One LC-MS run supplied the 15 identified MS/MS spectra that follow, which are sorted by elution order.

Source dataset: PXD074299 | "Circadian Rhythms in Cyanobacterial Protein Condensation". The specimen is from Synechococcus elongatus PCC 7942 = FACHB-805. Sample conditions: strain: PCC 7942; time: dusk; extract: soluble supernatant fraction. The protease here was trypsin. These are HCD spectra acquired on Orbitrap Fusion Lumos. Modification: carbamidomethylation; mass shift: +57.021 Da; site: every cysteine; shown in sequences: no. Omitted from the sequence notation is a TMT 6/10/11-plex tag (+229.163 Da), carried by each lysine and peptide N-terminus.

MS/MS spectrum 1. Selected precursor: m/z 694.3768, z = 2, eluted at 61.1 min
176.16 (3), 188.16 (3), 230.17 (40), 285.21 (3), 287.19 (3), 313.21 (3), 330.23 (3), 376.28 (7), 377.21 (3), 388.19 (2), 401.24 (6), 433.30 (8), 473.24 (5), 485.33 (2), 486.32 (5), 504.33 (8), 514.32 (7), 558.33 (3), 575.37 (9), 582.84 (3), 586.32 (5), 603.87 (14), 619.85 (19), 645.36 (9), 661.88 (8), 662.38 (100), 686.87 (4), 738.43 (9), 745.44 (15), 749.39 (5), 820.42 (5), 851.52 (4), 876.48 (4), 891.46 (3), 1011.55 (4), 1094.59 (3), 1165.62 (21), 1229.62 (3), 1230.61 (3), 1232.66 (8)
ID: M(+15.99)CLYAAGK, probability 0.90
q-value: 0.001 | Order not shown by the fragments: none
Annotated peaks:
mz,ion
230.17,cleaved tag
376.28,y1
377.21,b1
433.30,y2
473.24,b2-CH4SO
486.32,y3-H2O
504.33,y3
575.37,y4
586.32,b3-CH4SO
662.38,prec-CH4SO(2+)
738.43,y5
749.39,b4-CH4SO
820.42,b5-CH4SO
851.52,y6
891.46,b6-CH4SO
1011.55,y7

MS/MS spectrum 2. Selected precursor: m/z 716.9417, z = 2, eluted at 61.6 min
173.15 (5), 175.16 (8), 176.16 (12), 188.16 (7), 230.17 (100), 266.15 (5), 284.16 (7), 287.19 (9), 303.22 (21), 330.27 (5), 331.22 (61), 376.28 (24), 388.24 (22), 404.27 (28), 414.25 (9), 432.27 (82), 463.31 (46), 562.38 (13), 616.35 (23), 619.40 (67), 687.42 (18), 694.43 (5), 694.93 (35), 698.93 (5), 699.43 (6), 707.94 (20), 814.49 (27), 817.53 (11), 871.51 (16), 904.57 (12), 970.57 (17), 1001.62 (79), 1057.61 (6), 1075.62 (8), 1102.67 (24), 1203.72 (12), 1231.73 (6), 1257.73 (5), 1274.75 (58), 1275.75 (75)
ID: TTPSVVGVSK, probability 0.99
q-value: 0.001 | Order not shown by the fragments: none
Annotated peaks:
mz,ion
230.17,cleaved tag
266.15,internal-PSV-H2O
284.16,internal-PSV
303.22,a1
331.22,b1
376.28,y1
404.27,a2
414.25,b2-H2O
432.27,b2
463.31,y2
562.38,y3
616.35,b4
619.40,y4
707.94,prec-H2O(2+)
814.49,b6
817.53,y6
871.51,b7
904.57,y7
970.57,b8
1001.62,y8
1057.61,b9
1102.67,y9

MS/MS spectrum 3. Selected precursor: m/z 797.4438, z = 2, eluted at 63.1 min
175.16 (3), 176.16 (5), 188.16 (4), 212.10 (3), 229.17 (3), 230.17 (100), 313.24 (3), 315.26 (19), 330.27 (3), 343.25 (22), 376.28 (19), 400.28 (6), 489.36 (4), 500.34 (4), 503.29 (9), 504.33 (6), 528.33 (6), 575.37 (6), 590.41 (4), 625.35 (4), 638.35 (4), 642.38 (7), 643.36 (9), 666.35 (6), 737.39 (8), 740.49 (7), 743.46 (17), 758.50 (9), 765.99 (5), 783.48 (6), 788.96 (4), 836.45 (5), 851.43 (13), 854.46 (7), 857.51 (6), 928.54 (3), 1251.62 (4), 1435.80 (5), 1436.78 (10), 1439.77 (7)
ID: ICYANPAAQK, probability 0.99
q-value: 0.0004 | Order not shown by the fragments: P6-A7
Annotated peaks:
mz,ion
230.17,cleaved tag
315.26,a1
343.25,b1
376.28,y1
503.29,b2
504.33,y2
575.37,y3
638.35,a3
666.35,b3
737.39,b4
743.46,y5
851.43,b5
857.51,y6
928.54,y7

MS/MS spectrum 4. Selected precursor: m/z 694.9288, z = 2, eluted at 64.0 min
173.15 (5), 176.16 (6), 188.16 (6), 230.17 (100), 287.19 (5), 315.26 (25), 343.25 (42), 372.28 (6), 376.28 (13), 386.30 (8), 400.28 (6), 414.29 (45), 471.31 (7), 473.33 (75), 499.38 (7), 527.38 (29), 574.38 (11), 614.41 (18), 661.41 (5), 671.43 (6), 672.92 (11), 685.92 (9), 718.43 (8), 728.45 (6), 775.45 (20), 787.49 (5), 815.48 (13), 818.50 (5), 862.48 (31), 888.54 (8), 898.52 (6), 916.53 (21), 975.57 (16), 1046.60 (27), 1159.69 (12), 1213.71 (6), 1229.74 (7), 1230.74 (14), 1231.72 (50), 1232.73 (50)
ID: LALSGGSTPK, probability 0.99
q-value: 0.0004 | Order not shown by the fragments: none
Annotated peaks:
mz,ion
230.17,cleaved tag
315.26,a1
343.25,b1
376.28,y1
386.30,a2
414.29,b2
473.33,y2
499.38,a3
527.38,b3
574.38,y3
614.41,b4
661.41,y4
671.43,b5
685.92,prec-H2O(2+)
718.43,y5
728.45,b6
775.45,y6
787.49,a7
815.48,b7
862.48,y7
888.54,a8
898.52,b8-H2O
916.53,b8
975.57,y8
1046.60,y9

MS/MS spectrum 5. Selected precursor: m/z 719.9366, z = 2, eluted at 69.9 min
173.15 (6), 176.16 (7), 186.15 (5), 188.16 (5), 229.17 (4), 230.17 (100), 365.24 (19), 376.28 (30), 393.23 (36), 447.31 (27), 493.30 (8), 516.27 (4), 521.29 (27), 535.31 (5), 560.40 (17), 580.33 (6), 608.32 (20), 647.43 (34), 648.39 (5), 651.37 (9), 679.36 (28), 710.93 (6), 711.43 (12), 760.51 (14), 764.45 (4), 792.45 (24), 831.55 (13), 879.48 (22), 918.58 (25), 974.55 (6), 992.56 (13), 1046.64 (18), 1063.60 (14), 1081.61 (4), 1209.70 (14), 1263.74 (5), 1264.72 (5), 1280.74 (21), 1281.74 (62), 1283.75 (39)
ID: YQSALSLAK, probability 0.99
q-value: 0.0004 | Order not shown by the fragments: none
Annotated peaks:
mz,ion
230.17,cleaved tag
365.24,a1
376.28,y1
393.23,b1
447.31,y2
493.30,a2
521.29,b2
560.40,y3
580.33,a3
608.32,b3
647.43,y4
651.37,a4
679.36,b4
710.93,prec-H2O(2+)
711.43,prec-NH3(2+)
760.51,y5
764.45,a5
792.45,b5
831.55,y6
879.48,b6
918.58,y7
974.55,b7-H2O
992.56,b7
1046.64,y8
1063.60,b8

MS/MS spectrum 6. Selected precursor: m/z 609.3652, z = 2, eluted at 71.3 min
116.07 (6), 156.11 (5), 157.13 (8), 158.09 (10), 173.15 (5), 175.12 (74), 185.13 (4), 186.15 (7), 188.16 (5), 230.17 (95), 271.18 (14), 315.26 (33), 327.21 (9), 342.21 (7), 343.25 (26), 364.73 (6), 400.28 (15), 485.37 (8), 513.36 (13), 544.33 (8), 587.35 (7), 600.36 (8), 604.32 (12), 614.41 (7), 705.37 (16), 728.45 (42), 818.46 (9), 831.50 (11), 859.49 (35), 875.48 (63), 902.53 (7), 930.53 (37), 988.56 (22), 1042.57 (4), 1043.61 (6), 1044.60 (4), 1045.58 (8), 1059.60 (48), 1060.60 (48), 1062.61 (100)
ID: IGLTGGMAIR, probability 0.99
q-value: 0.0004 | Order not shown by the fragments: none
Annotated peaks:
mz,ion
157.13,internal-AI-CO
158.09,y1-NH3
175.12,y1
185.13,internal-AI
230.17,cleaved tag
271.18,y2-NH3
315.26,a1
342.21,y3-NH3
343.25,b1
400.28,b2
485.37,a3
513.36,b3
600.36,prec-H2O(2+)
604.32,y6
614.41,b4
705.37,y7
728.45,b6
818.46,y8
831.50,a7
859.49,b7
875.48,y9
902.53,a8
930.53,b8
1043.61,b9
1044.60,b9 13C

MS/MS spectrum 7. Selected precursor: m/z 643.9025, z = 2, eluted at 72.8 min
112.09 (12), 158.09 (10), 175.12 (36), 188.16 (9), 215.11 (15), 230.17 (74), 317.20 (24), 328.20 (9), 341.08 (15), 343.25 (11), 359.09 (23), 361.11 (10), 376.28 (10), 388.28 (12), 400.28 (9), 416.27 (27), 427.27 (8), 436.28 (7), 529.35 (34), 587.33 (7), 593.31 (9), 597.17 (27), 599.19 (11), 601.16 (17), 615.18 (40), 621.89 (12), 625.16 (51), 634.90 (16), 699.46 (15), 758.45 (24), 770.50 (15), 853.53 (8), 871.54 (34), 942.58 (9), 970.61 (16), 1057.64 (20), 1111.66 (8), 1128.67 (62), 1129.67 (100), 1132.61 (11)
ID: SVLLGATALGR, probability 0.99
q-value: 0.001 | Order not shown by the fragments: L4-G5, L9-G10
Annotated peaks:
mz,ion
112.09,imm. R-NH3
158.09,y1-NH3
175.12,y1
215.11,y2-NH3
230.17,cleaved tag
317.20,b1
328.20,y3-NH3
388.28,a2
416.27,b2
436.28,y9(2+)
529.35,b3
634.90,prec-H2O(2+)
699.46,b5
758.45,y8
770.50,b6
853.53,b7-H2O
871.54,b7
942.58,b8
970.61,y10

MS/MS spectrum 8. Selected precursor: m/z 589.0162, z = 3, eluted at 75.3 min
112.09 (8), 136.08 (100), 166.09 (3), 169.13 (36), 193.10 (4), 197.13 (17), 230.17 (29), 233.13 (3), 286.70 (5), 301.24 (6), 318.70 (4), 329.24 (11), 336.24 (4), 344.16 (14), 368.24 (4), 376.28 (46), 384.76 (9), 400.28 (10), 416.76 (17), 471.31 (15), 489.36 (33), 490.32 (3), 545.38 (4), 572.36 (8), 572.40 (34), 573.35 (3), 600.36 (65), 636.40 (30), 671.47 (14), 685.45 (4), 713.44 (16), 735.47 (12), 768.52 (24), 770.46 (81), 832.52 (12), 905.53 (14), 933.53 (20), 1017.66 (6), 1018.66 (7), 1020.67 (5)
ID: VAAEIGYPVM(+15.99)IK, probability 0.99
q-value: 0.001 | Order not shown by the fragments: none
Annotated peaks:
mz,ion
136.08,imm. Y
169.13,internal-PV-CO
197.13,internal-PV
230.17,cleaved tag
286.70,y3-CH4SO(2+)
301.24,a1
318.70,y3(2+)
329.24,b1
336.24,y4-CH4SO(2+)
344.16,internal-PVM(+15.99)
368.24,y4(2+)
376.28,y1
384.76,y5-CH4SO(2+)
400.28,b2
416.76,y5(2+)
471.31,b3
489.36,y2
572.36,a4
572.40,y3-CH4SO
600.36,b4
636.40,y3
671.47,y4-CH4SO
685.45,a5
713.44,b5
735.47,y4
768.52,y5-CH4SO
770.46,b6
832.52,y5
905.53,a7
933.53,b7

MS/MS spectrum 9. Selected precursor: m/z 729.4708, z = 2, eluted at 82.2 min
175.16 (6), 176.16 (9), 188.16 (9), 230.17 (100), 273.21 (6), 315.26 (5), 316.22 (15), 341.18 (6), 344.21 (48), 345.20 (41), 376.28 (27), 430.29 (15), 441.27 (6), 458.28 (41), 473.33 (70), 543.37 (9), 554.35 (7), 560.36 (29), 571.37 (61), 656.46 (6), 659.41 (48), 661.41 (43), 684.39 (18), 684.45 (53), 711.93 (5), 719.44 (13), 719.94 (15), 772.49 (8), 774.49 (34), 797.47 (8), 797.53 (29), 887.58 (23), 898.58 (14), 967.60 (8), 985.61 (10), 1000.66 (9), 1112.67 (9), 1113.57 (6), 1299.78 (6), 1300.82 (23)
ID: DLLLLTSPK, probability 0.99
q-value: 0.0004 | Order not shown by the fragments: none
Annotated peaks:
mz,ion
230.17,cleaved tag
345.20,b1
376.28,y1
430.29,a2
458.28,b2
473.33,y2
543.37,a3
560.36,y3
571.37,b3
656.46,a4
661.41,y4
684.45,b4
774.49,y5
797.53,b5
887.58,y6
898.58,b6
967.60,b7-H2O
985.61,b7
1000.66,y7

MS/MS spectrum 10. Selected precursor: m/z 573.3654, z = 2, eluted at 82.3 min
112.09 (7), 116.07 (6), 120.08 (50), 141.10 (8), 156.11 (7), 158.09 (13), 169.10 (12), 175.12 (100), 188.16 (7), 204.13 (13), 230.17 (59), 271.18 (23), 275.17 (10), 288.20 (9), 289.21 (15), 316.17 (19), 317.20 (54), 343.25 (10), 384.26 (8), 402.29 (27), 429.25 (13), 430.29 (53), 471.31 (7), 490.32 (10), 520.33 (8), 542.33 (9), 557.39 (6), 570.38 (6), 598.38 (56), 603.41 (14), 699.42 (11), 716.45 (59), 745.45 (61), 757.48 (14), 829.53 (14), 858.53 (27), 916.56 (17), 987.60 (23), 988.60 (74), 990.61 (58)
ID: SIPAFLLR, probability 0.99
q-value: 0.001 | Order not shown by the fragments: P3-A4
Annotated peaks:
mz,ion
112.09,imm. R-NH3
120.08,imm. F
141.10,internal-PA-CO
158.09,y1-NH3
169.10,internal-PA
175.12,y1
230.17,cleaved tag
271.18,y2-NH3
288.20,y2
289.21,a1
316.17,internal-PAF
317.20,b1
384.26,y3-NH3
402.29,a2
429.25,internal-IPAF
430.29,b2
542.33,internal-PAFLL
570.38,a4
598.38,b4
699.42,y6-NH3
716.45,y6
745.45,b5
829.53,y7
858.53,b6

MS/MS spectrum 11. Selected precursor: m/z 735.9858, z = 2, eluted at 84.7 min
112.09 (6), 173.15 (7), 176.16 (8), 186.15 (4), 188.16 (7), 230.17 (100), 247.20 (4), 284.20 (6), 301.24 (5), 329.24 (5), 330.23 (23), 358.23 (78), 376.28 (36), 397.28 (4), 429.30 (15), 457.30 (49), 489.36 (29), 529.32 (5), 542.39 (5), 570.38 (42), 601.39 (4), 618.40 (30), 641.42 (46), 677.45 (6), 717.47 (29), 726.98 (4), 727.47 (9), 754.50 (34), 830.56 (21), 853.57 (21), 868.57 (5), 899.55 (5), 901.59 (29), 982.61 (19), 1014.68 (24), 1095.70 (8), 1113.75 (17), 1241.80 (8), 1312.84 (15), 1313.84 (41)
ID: QVLALVELK, probability 0.99
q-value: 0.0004 | Order not shown by the fragments: none
Annotated peaks:
mz,ion
230.17,cleaved tag
284.20,internal-VLA
330.23,a1
358.23,b1
376.28,y1
397.28,internal-VLAL
429.30,a2
457.30,b2
489.36,y2
542.39,a3
570.38,b3
618.40,y3
641.42,b4
717.47,y4
726.98,prec-H2O(2+)
727.47,prec-NH3(2+)
754.50,b5
830.56,y5
853.57,b6
901.59,y6
982.61,b7
1014.68,y7
1095.70,b8
1113.75,y8

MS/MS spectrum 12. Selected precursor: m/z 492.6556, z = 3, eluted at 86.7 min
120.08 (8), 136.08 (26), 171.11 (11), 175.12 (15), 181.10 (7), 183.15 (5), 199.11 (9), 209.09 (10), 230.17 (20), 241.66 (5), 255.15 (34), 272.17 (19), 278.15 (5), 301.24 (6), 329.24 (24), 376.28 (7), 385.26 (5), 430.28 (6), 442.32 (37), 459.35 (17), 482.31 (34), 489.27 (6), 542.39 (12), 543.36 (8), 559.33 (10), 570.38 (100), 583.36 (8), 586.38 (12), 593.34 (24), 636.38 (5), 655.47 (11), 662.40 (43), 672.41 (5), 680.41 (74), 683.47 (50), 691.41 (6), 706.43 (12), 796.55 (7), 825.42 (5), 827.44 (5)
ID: VLQLLPTPIPR, probability 0.99
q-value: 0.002 | Order not shown by the fragments: none
Annotated peaks:
mz,ion
171.11,internal-PT-CO
175.12,y1
181.10,internal-PT-H2O
199.11,internal-PT
230.17,cleaved tag
241.66,y4(2+)
255.15,y2-NH3
272.17,y2
301.24,a1
329.24,b1
385.26,y3
442.32,b2
482.31,y4
542.39,a3
570.38,b3
583.36,y5
655.47,a4
662.40,y6-H2O
680.41,y6
683.47,b4
796.55,b5

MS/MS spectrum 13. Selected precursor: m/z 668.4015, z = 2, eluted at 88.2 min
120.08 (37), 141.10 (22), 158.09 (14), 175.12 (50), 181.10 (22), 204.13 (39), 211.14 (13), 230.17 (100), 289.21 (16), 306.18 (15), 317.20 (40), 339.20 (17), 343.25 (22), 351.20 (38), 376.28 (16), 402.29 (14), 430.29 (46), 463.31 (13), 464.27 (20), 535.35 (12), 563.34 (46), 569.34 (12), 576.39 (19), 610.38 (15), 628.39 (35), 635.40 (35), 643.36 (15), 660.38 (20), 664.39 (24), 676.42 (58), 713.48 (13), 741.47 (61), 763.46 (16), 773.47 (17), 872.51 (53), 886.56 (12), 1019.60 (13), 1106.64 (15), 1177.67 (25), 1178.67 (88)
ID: SFVLPLQFR, probability 0.99
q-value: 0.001 | Order not shown by the fragments: Q7-F8
Annotated peaks:
mz,ion
120.08,imm. F
158.09,y1-NH3
175.12,y1
230.17,cleaved tag
289.21,a1
317.20,b1
339.20,internal-PLQ
464.27,b2
535.35,a3
563.34,b3
643.36,y5-NH3
660.38,y5
676.42,b4
773.47,b5
886.56,b6
1019.60,y8

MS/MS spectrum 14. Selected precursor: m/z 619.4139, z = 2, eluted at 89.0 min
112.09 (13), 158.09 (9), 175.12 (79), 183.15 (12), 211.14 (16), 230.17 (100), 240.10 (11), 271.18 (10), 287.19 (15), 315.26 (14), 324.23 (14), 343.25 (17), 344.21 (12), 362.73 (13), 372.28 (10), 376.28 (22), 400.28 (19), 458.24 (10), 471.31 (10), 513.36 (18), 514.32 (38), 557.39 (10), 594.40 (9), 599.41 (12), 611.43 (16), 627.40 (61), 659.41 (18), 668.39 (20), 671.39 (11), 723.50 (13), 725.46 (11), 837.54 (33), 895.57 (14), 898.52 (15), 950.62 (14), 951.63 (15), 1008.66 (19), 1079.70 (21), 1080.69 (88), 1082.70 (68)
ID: GLNLPLLIR, probability 0.99
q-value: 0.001 | Order not shown by the fragments: P5-L6
Annotated peaks:
mz,ion
112.09,imm. R-NH3
158.09,y1-NH3
175.12,y1
230.17,cleaved tag
271.18,y2-NH3
287.19,b1
324.23,internal-LPL
372.28,a2
400.28,b2
514.32,b3
594.40,y5-NH3
599.41,a4
611.43,y5
627.40,b4
837.54,b6
950.62,b7
951.63,y8

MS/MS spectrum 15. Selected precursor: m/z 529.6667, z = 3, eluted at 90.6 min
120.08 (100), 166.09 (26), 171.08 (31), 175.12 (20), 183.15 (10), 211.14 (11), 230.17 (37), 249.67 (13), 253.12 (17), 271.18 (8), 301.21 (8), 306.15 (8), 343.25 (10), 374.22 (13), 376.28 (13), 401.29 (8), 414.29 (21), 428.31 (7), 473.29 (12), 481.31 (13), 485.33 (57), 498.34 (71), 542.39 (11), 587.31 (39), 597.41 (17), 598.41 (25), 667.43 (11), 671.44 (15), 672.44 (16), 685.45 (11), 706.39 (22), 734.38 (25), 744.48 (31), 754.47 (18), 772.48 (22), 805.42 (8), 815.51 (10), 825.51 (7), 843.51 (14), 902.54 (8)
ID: AIALSSAFVPLIR, probability 0.99
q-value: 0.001 | Order not shown by the fragments: none
Annotated peaks:
mz,ion
120.08,imm. F
175.12,y1
183.15,internal-PL-CO
211.14,internal-PL
230.17,cleaved tag
249.67,y4(2+)
271.18,y2-NH3
301.21,b1
306.15,internal-SAF
401.29,y3
414.29,b2
481.31,y4-NH3
485.33,b3
498.34,y4
597.41,y5
598.41,b4
667.43,b5-H2O
685.45,b5
744.48,y6
754.47,b6-H2O
772.48,b6
815.51,y7
825.51,b7-H2O
843.51,b7
902.54,y8